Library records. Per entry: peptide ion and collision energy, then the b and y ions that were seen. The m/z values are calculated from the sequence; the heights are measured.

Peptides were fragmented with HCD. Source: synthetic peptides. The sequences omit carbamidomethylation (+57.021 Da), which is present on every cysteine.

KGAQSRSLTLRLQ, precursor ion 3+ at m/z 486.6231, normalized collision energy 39
1. 147.076;240 y1
2. 260.160;70 y2
3. 416.262;30 y3
4. 521.804;10 b10++
5. 529.346;50 y4
6. 537.325;40 y9++
7. 601.354;160 y10++
8. 628.353;10 b6
9. 630.393;70 y5
10. 636.873;120 y11++
11. 665.383;999 y12++
12. 743.477;20 y6
13. 830.509;60 y7

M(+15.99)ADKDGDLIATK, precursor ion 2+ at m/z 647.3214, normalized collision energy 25
1. 147.113;719 y1
2. 219.080;559 b2
3. 248.160;859 y2
4. 319.198;999 y3
5. 334.107;300 b3
6. 432.282;210 y4
7. 462.202;130 b4
8. 480.772;220 y9++
9. 488.226;280 b9++
10. 523.745;240 b10++
11. 538.285;250 y10++
12. 545.366;819 y5
13. 573.804;130 y11++
14. 574.269;280 b11++
15. 577.229;330 b5
16. 717.414;410 y7
17. 749.277;799 b7
18. 832.441;699 y8
19. 862.361;470 b8
20. 960.536;430 y9
21. 975.445;569 b9
22. 1046.482;809 b10
23. 1075.563;350 y10
24. 1147.530;390 b11

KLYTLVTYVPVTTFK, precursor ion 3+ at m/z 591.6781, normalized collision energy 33
1. 147.113;40 y1
2. 294.181;60 y2
3. 298.176;60 y5++
4. 346.703;350 y6++
5. 395.229;90 y3
6. 396.237;30 y7++
7. 405.250;20 b3
8. 410.252;50 b7++
9. 496.277;190 y4
10. 506.297;40 b4
11. 528.292;50 y9++
12. 595.345;70 y5
13. 619.381;170 b5
14. 692.398;999 y6
15. 718.450;120 b6
16. 791.466;100 y7
17. 819.497;170 b7
18. 954.529;60 y8
19. 982.561;150 b8
20. 1055.577;40 y9
21. 1081.629;20 b9

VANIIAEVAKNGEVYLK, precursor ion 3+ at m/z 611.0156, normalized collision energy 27
1. 147.113;90 y1
2. 171.113;380 b2
3. 260.197;60 y2
4. 285.156;250 b3
5. 398.240;70 b4
6. 423.260;40 y3
7. 475.769;20 y8++
8. 560.822;40 y10++
9. 625.343;70 y11++
10. 660.862;370 y12++
11. 708.393;40 y6
12. 711.404;20 b7
13. 717.404;919 y13++
14. 773.946;230 y14++
15. 786.425;20 b15++
16. 822.436;140 y7
17. 830.967;999 y15++
18. 866.486;549 y16++
19. 950.531;40 y8
20. 1021.568;80 y9
21. 1120.636;30 y10
22. 1249.679;20 y11
23. 1320.716;50 y12

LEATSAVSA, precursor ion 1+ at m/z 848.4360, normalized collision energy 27
1. 177.087;80 y2
2. 243.134;250 b2
3. 276.155;70 y3
4. 314.171;370 b3
5. 347.193;20 y4
6. 415.219;230 b4
7. 434.225;80 y5
8. 502.251;200 b5
9. 535.272;90 y6
10. 573.288;999 b6
11. 606.309;70 y7
12. 672.356;689 b7
13. 759.388;330 b8

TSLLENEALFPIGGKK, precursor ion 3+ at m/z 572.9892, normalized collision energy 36
1. 147.113;40 y1
2. 189.087;140 b2
3. 275.208;40 y2
4. 300.197;140 y6++
5. 302.171;50 b3
6. 332.229;50 y3
7. 373.732;50 y7++
8. 389.251;300 y4
9. 415.255;40 b4
10. 502.335;130 y5
11. 544.298;10 b5
12. 587.335;30 y11++
13. 599.388;999 y6
14. 658.341;40 b6
15. 708.398;40 y13++
16. 746.456;470 y7
17. 787.383;70 b7
18. 858.420;40 b8
19. 859.540;240 y8
20. 930.577;200 y9
21. 971.504;10 b9
22. 1059.620;50 y10
23. 1173.663;80 y11
24. 1302.705;50 y12

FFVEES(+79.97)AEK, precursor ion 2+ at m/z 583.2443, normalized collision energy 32
1. 147.113;410 y1
2. 276.155;90 y2
3. 295.144;999 b2
4. 347.193;140 y3
5. 643.233;80 y5
6. 772.276;230 y6
7. 871.344;939 y7
8. 1018.413;190 y8

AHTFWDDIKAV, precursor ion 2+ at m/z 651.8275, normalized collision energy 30
1. 118.086;100 y1
2. 189.123;260 y2
3. 209.103;999 b2
4. 273.168;20 y5++
5. 310.151;340 b3
6. 317.218;320 y3
7. 379.666;20 b6++
8. 430.302;140 y4
9. 457.219;70 b4
10. 545.329;40 y5
11. 557.769;50 b9++
12. 593.288;160 b10++
13. 616.309;80 y10++
14. 660.356;60 y6
15. 758.326;60 b6
16. 846.436;100 y7
17. 873.353;400 b7
18. 986.437;450 b8
19. 993.504;120 y8
20. 1094.552;250 y9